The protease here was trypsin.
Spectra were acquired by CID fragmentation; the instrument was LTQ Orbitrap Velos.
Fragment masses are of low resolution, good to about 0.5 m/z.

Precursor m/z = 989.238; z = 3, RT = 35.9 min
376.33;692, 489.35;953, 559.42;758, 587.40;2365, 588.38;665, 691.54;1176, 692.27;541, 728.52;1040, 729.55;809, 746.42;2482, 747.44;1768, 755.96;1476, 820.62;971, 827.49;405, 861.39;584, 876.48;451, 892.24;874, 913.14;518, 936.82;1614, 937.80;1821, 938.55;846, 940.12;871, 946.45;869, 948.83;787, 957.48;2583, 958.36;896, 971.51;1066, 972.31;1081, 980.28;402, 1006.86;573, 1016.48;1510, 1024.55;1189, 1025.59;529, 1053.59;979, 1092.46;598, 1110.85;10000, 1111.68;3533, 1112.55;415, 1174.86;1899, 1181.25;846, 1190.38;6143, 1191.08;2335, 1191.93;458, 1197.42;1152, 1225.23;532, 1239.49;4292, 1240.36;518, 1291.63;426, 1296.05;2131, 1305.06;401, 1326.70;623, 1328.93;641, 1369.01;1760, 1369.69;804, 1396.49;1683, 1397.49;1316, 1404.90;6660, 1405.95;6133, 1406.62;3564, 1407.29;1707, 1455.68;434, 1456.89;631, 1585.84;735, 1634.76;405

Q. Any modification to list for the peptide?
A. Yep: a TMT 6/10/11-plex tag on the N-terminus, a TMT 6/10/11-plex tag on K1, a TMT 6/10/11-plex tag on K11 and a TMT 6/10/11-plex tag on K17.

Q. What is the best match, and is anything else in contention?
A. (+229.16)-K(+229.16)PVAELTEEEK(+229.16)YDQELK(+229.16)
Confidence in the match: high

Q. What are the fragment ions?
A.
mz,ion
376.33,y1
489.35,y2
746.42,y4
861.39,y5
1024.55,y6
691.54,y7++
755.96,y8++
820.62,y9++
1092.46,y14++
1190.38,y16++
587.40,b1
1326.70,b8
1455.68,b9
971.51,b11++
1053.59,b12++
1110.85,b13++
1174.86,b14++
1239.49,b15++
1296.05,b16++
1181.25,y16-H2O++
559.42,a1
728.52,b9++ or y14+++
588.38,b1 isotope
1025.59,y6 isotope

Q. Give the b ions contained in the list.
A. b1, b8, b9, b11, b12, b13, b14, b15 and b16.

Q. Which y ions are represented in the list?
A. y1, y2, y4, y5, y6, y7, y8, y9, y14 and y16.